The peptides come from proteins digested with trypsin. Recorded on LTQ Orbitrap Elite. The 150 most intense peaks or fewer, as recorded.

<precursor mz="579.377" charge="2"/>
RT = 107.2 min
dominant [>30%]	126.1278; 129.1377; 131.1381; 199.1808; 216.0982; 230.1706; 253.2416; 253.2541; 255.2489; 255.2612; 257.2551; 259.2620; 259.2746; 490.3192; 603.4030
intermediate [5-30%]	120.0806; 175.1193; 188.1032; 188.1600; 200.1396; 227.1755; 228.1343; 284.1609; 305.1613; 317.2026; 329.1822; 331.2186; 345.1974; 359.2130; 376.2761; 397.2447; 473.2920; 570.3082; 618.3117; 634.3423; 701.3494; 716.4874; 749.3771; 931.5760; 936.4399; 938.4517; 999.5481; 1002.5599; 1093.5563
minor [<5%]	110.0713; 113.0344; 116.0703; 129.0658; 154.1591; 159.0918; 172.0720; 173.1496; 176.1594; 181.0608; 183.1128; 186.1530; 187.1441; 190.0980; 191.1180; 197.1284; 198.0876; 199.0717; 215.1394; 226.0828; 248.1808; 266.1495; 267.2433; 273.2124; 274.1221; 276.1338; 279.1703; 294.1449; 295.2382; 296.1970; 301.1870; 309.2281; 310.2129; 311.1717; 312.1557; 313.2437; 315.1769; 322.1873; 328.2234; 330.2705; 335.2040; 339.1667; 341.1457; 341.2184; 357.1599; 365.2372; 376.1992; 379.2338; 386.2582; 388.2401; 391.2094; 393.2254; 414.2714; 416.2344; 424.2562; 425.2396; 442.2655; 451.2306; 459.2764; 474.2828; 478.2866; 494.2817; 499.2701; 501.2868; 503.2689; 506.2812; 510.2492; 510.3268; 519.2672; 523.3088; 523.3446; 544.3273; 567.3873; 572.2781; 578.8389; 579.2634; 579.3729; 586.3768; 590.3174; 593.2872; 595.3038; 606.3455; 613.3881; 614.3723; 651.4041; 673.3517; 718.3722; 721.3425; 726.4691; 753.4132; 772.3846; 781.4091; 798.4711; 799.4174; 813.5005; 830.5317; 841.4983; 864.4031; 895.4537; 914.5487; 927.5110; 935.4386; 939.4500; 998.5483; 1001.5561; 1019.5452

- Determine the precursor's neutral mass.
  Result 1156.739 Da; calc: (m/z − 1.00728) × 2.

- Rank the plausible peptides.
  LITNLINK[TMT6plex] - 99%

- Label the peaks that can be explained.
  126.1278: tag reporter, 129.1377: tag reporter, 131.1381: tag reporter, 199.1808: a2, 227.1755: b2, 230.1706: tag ion, 310.2129: b3-H2O, 311.1717: ITN-H2O internal, 328.2234: b3, 329.1822: ITN internal, 341.2184: NLI internal, 376.2761: y1, 414.2714: a4, 424.2562: b4-H2O, 425.2396: b4-NH3, 442.2655: b4, 473.2920: y2-NH3, 490.3192: y2, 579.3729: precursor^2, 586.3768: y3-NH3, 603.4030: y3, 651.4041: b6-NH3, 716.4874: y4, 813.5005: y5-NH3, 830.5317: y5, 914.5487: y6-NH3, 931.5760: y6

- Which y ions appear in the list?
  y1, y2, y3, y4, y5 and y6.

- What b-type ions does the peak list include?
  b2, b3 and b4.